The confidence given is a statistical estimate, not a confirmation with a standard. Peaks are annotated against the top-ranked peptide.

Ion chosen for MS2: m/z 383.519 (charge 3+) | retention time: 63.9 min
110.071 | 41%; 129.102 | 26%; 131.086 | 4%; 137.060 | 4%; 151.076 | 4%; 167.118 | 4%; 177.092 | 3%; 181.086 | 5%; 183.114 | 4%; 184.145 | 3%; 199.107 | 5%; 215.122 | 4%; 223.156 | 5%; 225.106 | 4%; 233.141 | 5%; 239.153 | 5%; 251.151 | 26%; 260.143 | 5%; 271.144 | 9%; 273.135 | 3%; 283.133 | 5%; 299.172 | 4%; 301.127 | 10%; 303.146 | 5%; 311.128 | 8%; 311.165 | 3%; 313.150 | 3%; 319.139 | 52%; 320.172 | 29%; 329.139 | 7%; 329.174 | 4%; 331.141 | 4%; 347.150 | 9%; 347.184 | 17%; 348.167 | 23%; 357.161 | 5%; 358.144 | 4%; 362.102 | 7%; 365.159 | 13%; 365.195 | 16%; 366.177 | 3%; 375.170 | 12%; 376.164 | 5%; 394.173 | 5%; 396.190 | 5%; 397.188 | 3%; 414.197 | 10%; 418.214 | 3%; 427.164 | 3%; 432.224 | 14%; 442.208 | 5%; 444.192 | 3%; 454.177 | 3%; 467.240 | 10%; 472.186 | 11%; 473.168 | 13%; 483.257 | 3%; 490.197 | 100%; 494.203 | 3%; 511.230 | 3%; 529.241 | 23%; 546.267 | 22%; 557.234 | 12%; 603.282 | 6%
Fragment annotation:
490.197,b4
319.139,y2
110.071,H immonium
251.151,internal LH
529.241,y4-NH3
546.267,y4
365.195,internal NLH
432.224,y3
473.168,b4-NH3
375.170,b3
472.186,b4-H2O
362.102,internal MDD
603.282,b5
260.143,b2
357.161,b3-H2O
223.156,internal LH-CO
358.144,b3-NH3
Proposed peptides:
- KMDDLNLHY 0.99
Modified residues: none | Chemical formula: C50H77N13O16S | Monoisotopic mass: 1147.5332 Da | Share of listed intensity explained: 54% | Cleavages seen: 6 of 8 | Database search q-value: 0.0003 | Taxon: Homo sapiens | Residues the ladder does not order: K1-M2, H8-Y9

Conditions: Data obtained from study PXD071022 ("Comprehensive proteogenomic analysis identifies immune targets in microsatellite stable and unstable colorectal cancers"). Organism: Homo sapiens. Sample conditions: material: primary tumor tissue (rectum); clinical group: rectum adenocarcinoma; extract: HLA class I peptides (W6/32 immunoprecipitation). Digestion: none; peptides measured without protease treatment. Spectrometer: Orbitrap Ascend.